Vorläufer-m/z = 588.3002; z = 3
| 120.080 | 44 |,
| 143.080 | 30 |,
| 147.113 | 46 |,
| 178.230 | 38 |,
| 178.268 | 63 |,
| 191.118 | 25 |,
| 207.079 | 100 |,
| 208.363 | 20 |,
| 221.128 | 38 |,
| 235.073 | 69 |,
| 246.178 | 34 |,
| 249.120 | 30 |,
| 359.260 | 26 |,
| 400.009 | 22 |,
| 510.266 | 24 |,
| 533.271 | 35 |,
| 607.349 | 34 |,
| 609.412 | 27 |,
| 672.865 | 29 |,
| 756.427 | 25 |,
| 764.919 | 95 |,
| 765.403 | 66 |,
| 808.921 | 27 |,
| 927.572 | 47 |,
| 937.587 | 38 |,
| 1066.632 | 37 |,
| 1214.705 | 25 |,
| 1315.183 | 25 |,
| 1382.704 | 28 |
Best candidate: M(ox)SPSMFETINHLIVK (confident, 99%)
Mods: oxidation on M1; Precursor mass error: -0.3 ppm; Explained intensity: 50%; Backbone bonds with an ion: 9 of 14; Order taken from the database: M1-S2, P3-S4, T8-N10, H11-L12
Explained peaks:
y1	147.113
y2	246.178
y3	359.260
y5	609.412
y8	937.587
y9	1066.632
y10²⁺	607.349
y11²⁺	672.865
y13²⁺	764.919
b2	235.073
a2	207.079
imm. F	120.080

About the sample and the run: The sample: organism: Saccharomyces cerevisiae. Proteolysis: trypsin. The method of fragmentation was HCD.